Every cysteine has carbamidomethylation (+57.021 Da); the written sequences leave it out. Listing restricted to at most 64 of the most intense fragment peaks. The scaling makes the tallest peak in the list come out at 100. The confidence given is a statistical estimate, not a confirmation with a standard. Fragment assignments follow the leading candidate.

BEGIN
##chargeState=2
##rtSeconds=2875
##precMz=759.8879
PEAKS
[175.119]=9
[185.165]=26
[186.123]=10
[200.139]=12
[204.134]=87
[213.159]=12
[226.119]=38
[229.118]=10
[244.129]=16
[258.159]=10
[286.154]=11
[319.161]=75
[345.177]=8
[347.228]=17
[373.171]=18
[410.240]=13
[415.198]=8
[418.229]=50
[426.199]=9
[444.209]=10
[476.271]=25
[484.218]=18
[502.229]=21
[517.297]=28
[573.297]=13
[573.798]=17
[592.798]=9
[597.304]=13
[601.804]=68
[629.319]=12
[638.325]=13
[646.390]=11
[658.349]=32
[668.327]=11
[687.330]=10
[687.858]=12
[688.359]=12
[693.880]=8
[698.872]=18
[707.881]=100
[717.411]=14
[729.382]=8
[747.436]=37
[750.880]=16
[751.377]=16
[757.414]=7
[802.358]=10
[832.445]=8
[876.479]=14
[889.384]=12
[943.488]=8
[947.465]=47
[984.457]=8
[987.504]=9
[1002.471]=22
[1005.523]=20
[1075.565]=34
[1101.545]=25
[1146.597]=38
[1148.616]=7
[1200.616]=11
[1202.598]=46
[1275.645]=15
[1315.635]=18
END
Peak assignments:
ion	m/z
y2 +GK	204.134
y3 +D	319.161
y4 +V	418.229
y5 +V	517.297
y7 +SI	717.411
y8 +D	832.445
y9 +D	947.465
y10 +K	1075.565
y11 +A	1146.597
y11++	573.798
y12 +E	1275.645
y12++	638.325
y13++ +V	687.858
b3 +GSV	244.129
b4 +E	373.171
b5 +A	444.209
b7 +KD	687.330
b8 +D	802.358
b9 +S	889.384
b10 +I	1002.471
b11 +V	1101.545
b12 +V	1200.616
b13 +D	1315.635
y2-H2O	186.123
y12-H2O++	629.319
b3-H2O	226.119
b5-H2O	426.199
b10-H2O	984.457
a4	345.177
parent-H2O++	750.880
parent-NH3++	751.377
int(IV-CO)	185.165
int(AK)	200.139
int(IV)	213.159
int(VE)	229.118
y13++ isotope	688.359
Leading candidate: GSVEAKDDSIVVDGK - 0.99
Modified residues: none; Share of listed intensity explained: 58%; Bonds covered: 12 of 14; Protein: Glyceraldehyde-3-phosphate dehydrogenase (gap, O67161); Position in protein: 56-70; Species: Aquifex aeolicus; Measured neutral mass: 1517.761 Da; Stretches of unproven order: G1-S2, G14-K15

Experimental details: This one is from Aquifex aeolicus. Sample conditions: strain: VF5; material: cells; medium: SME mineral medium with H2/CO2 and thiosulfate; time: late exponential phase; extract: soluble fraction. Digestion enzyme: trypsin. Instrument: Q Exactive; fragmentation: HCD.